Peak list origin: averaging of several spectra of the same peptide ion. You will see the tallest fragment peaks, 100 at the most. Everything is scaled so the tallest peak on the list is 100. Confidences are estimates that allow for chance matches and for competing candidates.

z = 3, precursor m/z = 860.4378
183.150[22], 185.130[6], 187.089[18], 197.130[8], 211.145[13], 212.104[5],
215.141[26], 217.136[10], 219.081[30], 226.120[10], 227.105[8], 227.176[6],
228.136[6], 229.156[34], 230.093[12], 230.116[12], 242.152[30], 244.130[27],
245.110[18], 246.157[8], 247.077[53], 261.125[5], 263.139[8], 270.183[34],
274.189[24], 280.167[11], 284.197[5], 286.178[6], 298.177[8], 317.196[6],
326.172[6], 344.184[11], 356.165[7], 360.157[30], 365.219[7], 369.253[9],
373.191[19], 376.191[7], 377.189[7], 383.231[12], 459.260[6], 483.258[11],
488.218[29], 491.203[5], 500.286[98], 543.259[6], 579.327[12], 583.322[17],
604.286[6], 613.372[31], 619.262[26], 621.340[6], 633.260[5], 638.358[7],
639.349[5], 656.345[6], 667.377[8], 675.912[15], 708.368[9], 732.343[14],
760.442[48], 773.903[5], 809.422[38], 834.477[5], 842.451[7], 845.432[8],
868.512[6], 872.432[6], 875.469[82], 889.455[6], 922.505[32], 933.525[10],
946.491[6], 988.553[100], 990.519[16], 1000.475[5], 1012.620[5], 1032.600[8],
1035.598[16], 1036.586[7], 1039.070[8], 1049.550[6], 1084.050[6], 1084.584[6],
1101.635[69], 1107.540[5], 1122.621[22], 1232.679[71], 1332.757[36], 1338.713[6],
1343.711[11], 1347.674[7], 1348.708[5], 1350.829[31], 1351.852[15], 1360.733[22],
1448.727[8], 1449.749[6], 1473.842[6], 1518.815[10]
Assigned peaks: 246.157 y2, 579.327 y5, 708.368 y6, 809.422 y7, 922.505 y8, 1035.598 y9, 1122.621 y10, 1332.757 y12, 1518.815 y14, 1039.070 y19++, 633.260 b5, 376.191 y3-NH3, 1036.586 y9 iso1
Proposed peptides: {"WTSQS(+43.01)SLDLGEPLSLITESVFAR": "fairly high"}
Mods: carbamylation on S5; Monoisotopic mass: 2578.2915 Da; Bonds covered: 11 of 22; Order taken from the database: W1-Q4, S6-L9, G10-E11, P12-L13, S19-F21, A22-R23

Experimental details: The sample under study is from Escherichia coli. MS2 fragmentation method: HCD.